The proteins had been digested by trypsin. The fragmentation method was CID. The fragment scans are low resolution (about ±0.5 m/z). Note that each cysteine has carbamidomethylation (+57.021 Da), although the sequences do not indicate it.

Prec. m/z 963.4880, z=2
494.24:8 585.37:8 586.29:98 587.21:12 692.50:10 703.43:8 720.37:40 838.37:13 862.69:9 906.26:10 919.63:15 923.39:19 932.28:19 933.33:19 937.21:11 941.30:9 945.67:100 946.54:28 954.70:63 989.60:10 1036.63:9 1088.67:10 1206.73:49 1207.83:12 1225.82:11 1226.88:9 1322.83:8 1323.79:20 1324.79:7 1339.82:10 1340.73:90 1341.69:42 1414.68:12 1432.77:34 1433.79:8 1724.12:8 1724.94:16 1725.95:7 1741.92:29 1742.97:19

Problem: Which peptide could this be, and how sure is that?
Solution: {"NGVGR[+10.0083]PEGIVVHDTANDR[+10.0083]": 0.99}

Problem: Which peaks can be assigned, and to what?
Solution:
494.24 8 b5
585.37 8 n/a
586.29 98 y5
587.21 12 y5 13C
692.50 10 a7
703.43 8 b7-NH3
720.37 40 b7
838.37 13 y7
862.69 9 n/a
906.26 10 n/a
919.63 15 n/a
923.39 19 n/a
932.28 19 n/a
933.33 19 n/a
937.21 11 n/a
941.30 9 n/a
945.67 100 n/a
946.54 28 n/a
954.70 63 precursor-H2O++
989.60 10 b10
1036.63 9 y9
1088.67 10 b11
1206.73 49 y11
1207.83 12 y11 13C
1225.82 11 b12
1226.88 9 b12 13C
1322.83 8 b13-H2O
1323.79 20 b13-NH3
1324.79 7 b13-NH3 13C
1339.82 10 n/a
1340.73 90 b13
1341.69 42 b13 13C
1414.68 12 y13-H2O
1432.77 34 y13
1433.79 8 y13 13C
1724.12 8 n/a
1724.94 16 b17-NH3
1725.95 7 b17-NH3 13C
1741.92 29 b17
1742.97 19 b17 13C

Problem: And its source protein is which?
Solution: Bifunctional autolysin (atl, P0C5Z8), residues 253 to 270 (other genes whose proteins hold it: 18).

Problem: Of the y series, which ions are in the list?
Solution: y5, y7, y9, y11 and y13.

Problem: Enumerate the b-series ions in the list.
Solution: b5, b7, b10, b11, b12, b13 and b17.

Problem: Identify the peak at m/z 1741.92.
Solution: Peak m/z 1741.92 -> b17: the first 17 residues (NGVGRPEGIVVHDTAND), charge 1+.